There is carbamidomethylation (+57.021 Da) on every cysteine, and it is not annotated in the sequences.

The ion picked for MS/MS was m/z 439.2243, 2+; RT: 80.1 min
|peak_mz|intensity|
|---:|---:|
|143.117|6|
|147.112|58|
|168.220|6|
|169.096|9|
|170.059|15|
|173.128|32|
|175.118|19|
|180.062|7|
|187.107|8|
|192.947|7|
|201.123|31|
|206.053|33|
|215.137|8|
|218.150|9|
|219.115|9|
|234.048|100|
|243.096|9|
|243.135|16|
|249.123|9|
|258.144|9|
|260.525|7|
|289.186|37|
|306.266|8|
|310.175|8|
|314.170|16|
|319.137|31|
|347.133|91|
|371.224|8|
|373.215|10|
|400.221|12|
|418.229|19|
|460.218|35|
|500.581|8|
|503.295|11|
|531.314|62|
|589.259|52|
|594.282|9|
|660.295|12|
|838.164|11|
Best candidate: TNMELAAK (toss-up, 50%) or TNMLEAAK (long shot, 20%)
These differ by one swap of neighbours.
Annotation (best match): 147.112 = y1, 201.123 = y2-17, 215.137 = int EL-28, 218.150 = y2, 243.135 = int EL, 289.186 = y3, 314.170 = int ELA, 319.137 = a3, 347.133 = b3, 531.314 = y5, 589.259 = b5, 660.295 = b6

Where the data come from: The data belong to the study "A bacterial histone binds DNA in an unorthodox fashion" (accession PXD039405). Recorded for this sample: organism: Bdellovibrio bacteriovorus; material: cells; extract: whole cell extract; method: Q Exactive, HCD, 120 min gradient. The protease used was trypsin. Ions fragmented via HCD.